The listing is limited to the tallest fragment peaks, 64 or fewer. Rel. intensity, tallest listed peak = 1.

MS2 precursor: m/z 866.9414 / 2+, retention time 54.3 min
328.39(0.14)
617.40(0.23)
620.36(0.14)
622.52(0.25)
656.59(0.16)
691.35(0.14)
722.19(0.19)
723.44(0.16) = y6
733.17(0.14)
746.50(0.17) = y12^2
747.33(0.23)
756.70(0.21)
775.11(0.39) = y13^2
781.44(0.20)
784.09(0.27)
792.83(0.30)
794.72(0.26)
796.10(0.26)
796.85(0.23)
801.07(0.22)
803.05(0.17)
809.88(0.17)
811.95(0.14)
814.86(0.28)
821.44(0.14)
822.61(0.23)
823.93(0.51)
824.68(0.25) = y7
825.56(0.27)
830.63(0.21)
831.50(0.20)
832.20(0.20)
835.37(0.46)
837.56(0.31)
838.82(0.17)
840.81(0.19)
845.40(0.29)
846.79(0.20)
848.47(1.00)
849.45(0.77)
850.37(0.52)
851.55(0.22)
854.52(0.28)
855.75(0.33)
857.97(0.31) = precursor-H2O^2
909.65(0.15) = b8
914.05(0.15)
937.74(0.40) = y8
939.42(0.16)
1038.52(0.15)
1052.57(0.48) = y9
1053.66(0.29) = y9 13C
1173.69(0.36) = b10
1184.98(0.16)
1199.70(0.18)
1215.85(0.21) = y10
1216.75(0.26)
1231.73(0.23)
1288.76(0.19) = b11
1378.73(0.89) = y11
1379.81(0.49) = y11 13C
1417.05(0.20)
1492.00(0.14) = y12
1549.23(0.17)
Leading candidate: SPGIYYDITYDKLGK, probability 0.99
Modified residues: none | Error: -2.1 ppm | Explained intensity: 28% | Bonds covered: 10 of 14 | Source protein: DNA-directed RNA polymerase subunit beta (rpoB, A0A1M5ZRY5) | Species: Butyrivibrio fibrisolvens | Residues the ladder does not order: S1-P2, K12-K15

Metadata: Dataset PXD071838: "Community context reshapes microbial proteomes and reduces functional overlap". Proteins were digested with trypsin. Fragmentation by CID. Fragment m/z values are accurate only to about 0.5.